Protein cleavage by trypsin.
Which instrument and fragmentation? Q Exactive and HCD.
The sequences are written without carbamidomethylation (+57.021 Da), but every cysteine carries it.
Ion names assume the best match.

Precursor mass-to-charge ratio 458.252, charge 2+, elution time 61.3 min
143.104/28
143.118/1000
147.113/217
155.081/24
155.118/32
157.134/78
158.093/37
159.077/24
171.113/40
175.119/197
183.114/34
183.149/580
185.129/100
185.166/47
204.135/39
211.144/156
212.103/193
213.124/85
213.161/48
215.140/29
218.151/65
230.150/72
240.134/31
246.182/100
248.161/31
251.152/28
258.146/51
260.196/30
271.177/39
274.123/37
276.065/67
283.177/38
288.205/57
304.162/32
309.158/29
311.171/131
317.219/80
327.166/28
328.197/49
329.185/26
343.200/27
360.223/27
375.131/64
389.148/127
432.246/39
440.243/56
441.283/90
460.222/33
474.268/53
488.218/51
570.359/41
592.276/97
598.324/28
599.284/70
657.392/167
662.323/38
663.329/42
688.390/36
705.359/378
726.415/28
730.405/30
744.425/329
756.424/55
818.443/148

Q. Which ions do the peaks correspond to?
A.
y1	147.113
y2	218.151
y3	317.219
y4	432.246
y5	592.276
y6	705.359
y7	818.443
b2	211.144
b5	599.284
a2	183.149
int. CDV	375.131
int. LCD	389.148
int. LCDV	488.218

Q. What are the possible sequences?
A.
* PILCDVAK, probability 0.99